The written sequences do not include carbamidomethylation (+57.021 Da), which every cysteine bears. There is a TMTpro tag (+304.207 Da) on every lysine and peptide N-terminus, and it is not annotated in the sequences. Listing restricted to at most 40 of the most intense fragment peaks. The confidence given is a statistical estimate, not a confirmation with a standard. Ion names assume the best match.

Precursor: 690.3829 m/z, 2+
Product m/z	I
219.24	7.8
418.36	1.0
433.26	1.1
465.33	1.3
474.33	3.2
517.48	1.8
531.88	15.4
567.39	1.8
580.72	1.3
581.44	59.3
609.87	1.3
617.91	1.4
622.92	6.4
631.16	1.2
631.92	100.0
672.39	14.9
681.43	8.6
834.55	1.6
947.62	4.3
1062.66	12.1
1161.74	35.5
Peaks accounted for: y2 = 219.24, b1 = 418.36, y4 = 433.26, b6^2 = 474.33, b2 = 517.48, parent-H2O^2 = 681.43, b5 = 834.55, b6 = 947.62, b7 = 1062.66, b8 = 1161.74
Proposed sequence: LVDDSLDVTV, 0.99
PTMs: only the fixed ones
Calculated mass: 1378.7516 Da
Precursor error: -0.3 ppm
Bonds covered: 6 of 9
Protein match: Anti-sigma regulatory factor (DEJ46_12860, A0A5P2APG6)
Species: Streptomyces venezuelae
Neutral mass: 1378.751 Da
Residues the ladder does not order: D3-S5, T9-V10

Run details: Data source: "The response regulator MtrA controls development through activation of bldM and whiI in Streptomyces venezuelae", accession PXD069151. Species of origin: Streptomyces venezuelae. Mycelium from 5-day agar colonies lysed (SDS, French press, boiling), methanol/chloroform precipitated, trypsin digested, TMT16plex (12 channels) labelled, pooled, high-pH reversed-phase fractionated, analysed on Orbitrap Eclipse with RTS. Sample details: strain: NRRL B-65442; material: mycelium from agar colonies; time: 5 days; mixed channels: wild type and mtrA deletion, each on MYM agar and R2YE agar; genome: NZ_CP018074.1. The peptides result from digestion with trypsin. Acquisition: CID on Orbitrap Eclipse. Fragments were measured at unit resolution, so match them within 0.5 m/z.